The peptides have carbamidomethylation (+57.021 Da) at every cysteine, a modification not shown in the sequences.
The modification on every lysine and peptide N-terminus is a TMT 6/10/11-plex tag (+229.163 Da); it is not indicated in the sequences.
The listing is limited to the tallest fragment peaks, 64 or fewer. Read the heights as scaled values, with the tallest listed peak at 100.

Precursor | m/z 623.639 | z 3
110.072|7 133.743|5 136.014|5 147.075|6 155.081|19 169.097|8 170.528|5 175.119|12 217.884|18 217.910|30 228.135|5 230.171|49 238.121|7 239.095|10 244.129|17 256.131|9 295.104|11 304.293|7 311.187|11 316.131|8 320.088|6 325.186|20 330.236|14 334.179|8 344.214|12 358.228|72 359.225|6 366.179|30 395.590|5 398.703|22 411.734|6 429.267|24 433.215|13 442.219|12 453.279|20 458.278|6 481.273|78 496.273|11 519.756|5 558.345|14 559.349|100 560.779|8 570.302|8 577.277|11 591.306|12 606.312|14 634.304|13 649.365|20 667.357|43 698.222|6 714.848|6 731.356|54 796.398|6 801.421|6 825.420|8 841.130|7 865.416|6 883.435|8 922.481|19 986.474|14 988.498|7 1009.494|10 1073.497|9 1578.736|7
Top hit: NHPAM[Oxidation]SPGTPGPTM[Oxidation]GR, probability 99%
Modified residues: oxidation on M5 and oxidation on M14
Theoretical neutral mass: 1867.8872 Da
Share of listed intensity explained: 52%
Bond coverage: 9 of 15
From protein: AT-rich interaction domain 1B (Arid1b, A0ABK0M6J6)
Residues: 573-588
Order not shown by the fragments: P3-A4, P7-T9, P12-G15
Assigned peaks: immonium H = 110.072 | y1 = 175.119 | whole tag = 230.171 | int PGT-H2O = 238.121 | int PGT = 256.131 | int PAM[Oxidation] = 316.131 | b4^2+ = 325.186 | y7-CH4SO^2+ = 334.179 | b1 = 344.214 | y7^2+ = 366.179 | b5^2+ = 398.703 | b6-H2O^2+ = 433.215 | b6^2+ = 442.219 | a2 = 453.279 | b2 = 481.273 | b9-H2O^2+ = 560.779 | y6-CH4SO = 570.302 | y5 = 577.277 | y6 = 634.304 | b4 = 649.365 | y7-CH4SO = 667.357 | y7 = 731.356 | b5 = 796.398 | y9-CH4SO = 825.420 | b6-H2O = 865.416 | b6 = 883.435 | y10-CH4SO = 922.481 | y10 = 986.474 | y11 = 1073.497

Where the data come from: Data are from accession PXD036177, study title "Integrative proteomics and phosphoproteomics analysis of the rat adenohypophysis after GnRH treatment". The sample was taken from Rattus norvegicus. Conditions of this sample: material: adenohypophysis; multiplexed conditions: negative control and GnRH (gonadorelin) treated. Cleaved with trypsin. The mass spectrometer used was Q Exactive HF, with HCD as the fragmentation method.